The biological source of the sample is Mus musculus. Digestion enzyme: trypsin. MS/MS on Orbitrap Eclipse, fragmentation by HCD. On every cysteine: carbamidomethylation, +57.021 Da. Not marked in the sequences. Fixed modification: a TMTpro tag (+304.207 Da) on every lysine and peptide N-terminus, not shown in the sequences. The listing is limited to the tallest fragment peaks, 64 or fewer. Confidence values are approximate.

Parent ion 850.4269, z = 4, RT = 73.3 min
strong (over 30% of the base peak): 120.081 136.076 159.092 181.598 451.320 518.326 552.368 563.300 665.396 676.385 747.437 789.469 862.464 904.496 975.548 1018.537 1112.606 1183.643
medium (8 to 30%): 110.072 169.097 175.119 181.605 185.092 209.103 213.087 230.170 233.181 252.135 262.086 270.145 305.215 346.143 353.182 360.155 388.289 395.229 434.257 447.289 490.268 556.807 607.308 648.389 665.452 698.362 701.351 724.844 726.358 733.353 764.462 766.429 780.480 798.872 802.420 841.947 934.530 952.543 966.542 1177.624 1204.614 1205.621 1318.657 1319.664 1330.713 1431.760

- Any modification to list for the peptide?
  Yes. Modification entry: oxidation on M9.

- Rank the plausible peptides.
  - EEILDNWNM[Oxidation]FVGSQATNYGEDLTK: 99%

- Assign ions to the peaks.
  y1 (451.320) | y2 (552.368) | y3 (665.452) | y4 (780.480) | y6 (966.542) | b1 (434.257) | b2 (563.300) | b3 (676.385) | b4 (789.469) | b5 (904.496) | b6 (1018.537) | b7 (1204.614) | b8 (1318.657) | a3 (648.389) | internal NM[Oxidation] (262.086) | F immonium (120.081) | Y immonium (136.076) | W immonium (159.092) | intact tag (305.215) | b7 iso1 (1205.621) | b8 iso1 (1319.664)